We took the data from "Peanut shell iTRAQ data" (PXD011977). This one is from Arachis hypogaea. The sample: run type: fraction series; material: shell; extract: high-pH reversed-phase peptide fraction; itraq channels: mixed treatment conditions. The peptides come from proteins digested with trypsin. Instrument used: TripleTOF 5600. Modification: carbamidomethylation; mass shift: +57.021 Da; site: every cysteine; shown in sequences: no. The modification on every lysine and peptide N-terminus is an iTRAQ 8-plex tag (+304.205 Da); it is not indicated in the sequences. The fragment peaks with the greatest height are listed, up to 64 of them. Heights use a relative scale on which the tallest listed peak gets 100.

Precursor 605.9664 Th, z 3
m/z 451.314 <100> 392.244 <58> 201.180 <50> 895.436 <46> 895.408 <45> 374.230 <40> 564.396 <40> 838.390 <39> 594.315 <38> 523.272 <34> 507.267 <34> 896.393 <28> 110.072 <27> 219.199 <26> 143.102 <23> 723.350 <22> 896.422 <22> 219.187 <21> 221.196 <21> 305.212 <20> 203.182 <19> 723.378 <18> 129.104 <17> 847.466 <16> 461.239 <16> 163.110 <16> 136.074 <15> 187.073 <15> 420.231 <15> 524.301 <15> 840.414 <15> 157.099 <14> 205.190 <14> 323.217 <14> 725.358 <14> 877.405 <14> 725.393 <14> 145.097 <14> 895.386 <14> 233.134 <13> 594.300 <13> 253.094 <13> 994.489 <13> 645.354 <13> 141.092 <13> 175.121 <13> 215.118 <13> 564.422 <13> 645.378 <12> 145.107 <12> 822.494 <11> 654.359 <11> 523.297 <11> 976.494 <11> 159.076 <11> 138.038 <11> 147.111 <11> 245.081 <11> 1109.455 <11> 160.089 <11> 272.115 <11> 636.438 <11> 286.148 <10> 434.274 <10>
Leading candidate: SDFAN(deam)ETTAIANTR
Certainty: weak, 45%
Peaks accounted for:
175.121  y1
461.239  y4
645.378  y6
847.466  y8
976.494  y9
392.244  b1
507.267  b2
840.414  b5
305.212  intact tag